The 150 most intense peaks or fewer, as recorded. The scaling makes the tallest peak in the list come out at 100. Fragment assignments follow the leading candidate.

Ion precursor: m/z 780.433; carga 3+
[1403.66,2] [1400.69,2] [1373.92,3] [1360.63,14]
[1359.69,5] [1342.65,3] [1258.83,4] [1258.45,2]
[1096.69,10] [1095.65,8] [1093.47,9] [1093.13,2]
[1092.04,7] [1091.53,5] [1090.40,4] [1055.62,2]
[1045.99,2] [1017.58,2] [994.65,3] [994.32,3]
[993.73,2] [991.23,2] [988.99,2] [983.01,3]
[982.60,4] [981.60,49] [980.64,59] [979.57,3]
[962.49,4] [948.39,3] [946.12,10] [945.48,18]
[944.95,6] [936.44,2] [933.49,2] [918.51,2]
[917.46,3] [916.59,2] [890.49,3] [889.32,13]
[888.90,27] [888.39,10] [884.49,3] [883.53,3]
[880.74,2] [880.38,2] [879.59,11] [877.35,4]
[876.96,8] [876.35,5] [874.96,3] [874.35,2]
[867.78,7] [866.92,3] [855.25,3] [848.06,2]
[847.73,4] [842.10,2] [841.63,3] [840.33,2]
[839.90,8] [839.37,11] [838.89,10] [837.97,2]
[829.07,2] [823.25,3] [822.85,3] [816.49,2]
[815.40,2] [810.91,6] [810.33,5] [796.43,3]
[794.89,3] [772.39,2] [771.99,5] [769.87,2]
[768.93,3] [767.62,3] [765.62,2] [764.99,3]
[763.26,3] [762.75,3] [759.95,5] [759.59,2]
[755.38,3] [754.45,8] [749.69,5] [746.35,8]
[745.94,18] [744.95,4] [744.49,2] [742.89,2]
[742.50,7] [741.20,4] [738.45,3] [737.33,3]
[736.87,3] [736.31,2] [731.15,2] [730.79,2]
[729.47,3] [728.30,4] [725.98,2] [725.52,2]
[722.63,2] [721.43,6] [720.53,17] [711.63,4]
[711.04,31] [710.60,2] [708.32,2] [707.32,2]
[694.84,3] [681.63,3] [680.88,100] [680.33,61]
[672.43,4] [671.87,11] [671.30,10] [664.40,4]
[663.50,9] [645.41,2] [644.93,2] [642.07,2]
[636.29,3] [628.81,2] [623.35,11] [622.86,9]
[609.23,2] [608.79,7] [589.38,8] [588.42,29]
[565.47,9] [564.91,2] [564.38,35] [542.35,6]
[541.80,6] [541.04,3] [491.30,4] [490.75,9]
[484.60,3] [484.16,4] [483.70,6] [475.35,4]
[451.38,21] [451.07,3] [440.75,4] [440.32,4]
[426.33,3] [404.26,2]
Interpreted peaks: 404.26 (b1) | 451.38 (y1) | 475.35 (b2) | 490.75 (y6 2+) | 564.38 (y2) | 588.42 (b3) | 589.38 (b3 M+1) | 622.86 (b9 2+) | 663.50 (y3) | 664.40 (y3 M+1) | 671.30 (b10-H2O 2+) | 680.33 (b10 2+) | 720.53 (y4) | 721.43 (y4 M+1) | 742.50 (b5) | 839.37 (b13 2+) | 879.59 (b6) | 883.53 (y5) | 888.90 (b14 2+) | 945.48 (b15 2+) | 980.64 (y6) | 1095.65 (y7) | 1359.69 (b10)
First choice: (tmtpro)-VAIPGHSDYDPYGVLK(tmtpro)
Match probability: 99%
Elemental formula: C96[13C]14H169N21[15N]4O30; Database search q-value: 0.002; From protein: Oligopeptide ABC transporter, periplasmic oligopeptide-binding protein OppA (KY5_5630, A0A291QGG7); Position in protein: 376-391; Species: Streptomyces formicae; Order not fixed by the main ion series: P4-G5, S7-Y9

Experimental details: The specimen is from Streptomyces formicae. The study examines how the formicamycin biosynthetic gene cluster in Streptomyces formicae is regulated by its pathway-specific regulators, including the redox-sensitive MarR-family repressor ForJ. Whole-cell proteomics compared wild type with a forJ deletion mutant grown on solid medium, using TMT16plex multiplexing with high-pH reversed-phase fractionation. Recorded for this sample: material: whole-cell biomass; medium: SFM agar; time: 5 days growth. Protein digestion was performed with trypsin. Mass spectrometer Orbitrap Eclipse, fragmentation CID. MS2 resolution: low (0.5 m/z tolerance).